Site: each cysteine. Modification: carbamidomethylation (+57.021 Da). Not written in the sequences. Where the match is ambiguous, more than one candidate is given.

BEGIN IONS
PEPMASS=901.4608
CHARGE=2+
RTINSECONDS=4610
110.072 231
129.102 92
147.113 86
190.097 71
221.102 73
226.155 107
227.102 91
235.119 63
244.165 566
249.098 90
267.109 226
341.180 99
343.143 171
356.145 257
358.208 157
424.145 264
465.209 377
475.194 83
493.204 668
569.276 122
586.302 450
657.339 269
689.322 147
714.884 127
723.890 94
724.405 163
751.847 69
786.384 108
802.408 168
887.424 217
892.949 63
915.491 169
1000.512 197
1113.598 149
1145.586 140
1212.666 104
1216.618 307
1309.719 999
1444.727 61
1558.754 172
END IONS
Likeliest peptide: PEEHPVLLTEAPMNPK
Probability: 99%
Next best: n/a
Modified residues: none
Chemical formula: C80H128N20O25S
Calculated mass: 1800.9080 Da
Precursor mass error: -0.5 ppm
Backbone bonds with an ion: 13 of 15
Observed mass: 1800.907 Da
Cleavage: one end was not made by the enzyme
Matched peaks:
ion	m/z
imm(H)	110.072
y1-H2O+	129.102
y1+	147.113
y2-H2O+	226.155
b2+	227.102
HP internal	235.119
y2+	244.165
EH-H2O internal	249.098
EH internal	267.109
y3-NH3+	341.180
PMN internal	343.143
b3+	356.145
y3+	358.208
a4+	465.209
b4-H2O+	475.194
b4+	493.204
y5-NH3+	569.276
y5+	586.302
y6+	657.339
b6+	689.322
y13-H2O++	714.884
y13++	723.890
y7+	786.384
b7+	802.408
y8+	887.424
p-NH3++	892.949
b8+	915.491
y9+	1000.512
y10+	1113.598
b10+	1145.586
y11+	1212.666
b11+	1216.618
y12+	1309.719
b14+	1558.754

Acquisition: Protease: trypsin. Fragment ions were generated by HCD.